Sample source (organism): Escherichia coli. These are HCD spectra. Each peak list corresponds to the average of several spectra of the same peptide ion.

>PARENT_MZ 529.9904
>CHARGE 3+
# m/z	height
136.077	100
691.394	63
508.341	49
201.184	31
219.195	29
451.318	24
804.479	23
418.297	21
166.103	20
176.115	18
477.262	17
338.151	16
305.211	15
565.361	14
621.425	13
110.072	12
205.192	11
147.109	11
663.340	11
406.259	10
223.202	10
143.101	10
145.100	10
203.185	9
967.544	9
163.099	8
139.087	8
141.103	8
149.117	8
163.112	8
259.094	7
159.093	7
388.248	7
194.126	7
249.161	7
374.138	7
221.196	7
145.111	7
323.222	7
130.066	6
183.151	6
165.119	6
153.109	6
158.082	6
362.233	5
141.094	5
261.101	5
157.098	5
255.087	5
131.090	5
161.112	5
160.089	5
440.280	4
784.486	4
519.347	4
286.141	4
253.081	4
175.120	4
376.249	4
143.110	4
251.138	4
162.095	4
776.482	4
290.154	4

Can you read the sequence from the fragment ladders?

Taking the precursor at m/z 529.9904 with its charge of 3+, we get a neutral mass of 1586.949 Da.

With water plus a proton (19.018) as the starting point, the y ladder from the C-terminus reads:
y1 451.318: +432.300 = K(+304.21)
y2 508.341: +57.023 = G
y3 621.425: +113.084 = L/I
y4 784.486: +163.061 = Y
Remainder from the last y ion to MH+: 803.47 = residues left unassigned

Here is the b series, read from the N-terminus and starting from a proton (1.007):
b1 406.259: +405.252 = T with the terminal +304.21
b2 519.347: +113.088 = L/I
b4 691.394: +172.047 = a gap, perhaps D + G
b5 804.479: +113.085 = L/I
b6 967.544: +163.065 = Y
How far from the last b ion to MH+ minus water? 602.40 = residues left unassigned

These singly charged ions give only part of the sequence: [iTRAQ8plex]-TL<gap 172.047>LYLGK[iTRAQ8plex]. Mass does not tell L from I, so L stands for either.

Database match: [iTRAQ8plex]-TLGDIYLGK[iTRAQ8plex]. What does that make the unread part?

- GD: calculated 172.048, observed 172.047
Its calculated mass is 1586.949 Da, and the precursor gives 1586.949.

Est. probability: 0.99
Peak annotations:
imm Y	136.077
int. LGD	286.141
tag ion	305.211
b(1)	406.259
y(1)	451.318
y(2)	508.341
b(2)	519.347
y(3)	621.425
b(4)	691.394
a(5)	776.482
y(4)	784.486
b(5)	804.479
b(6)	967.544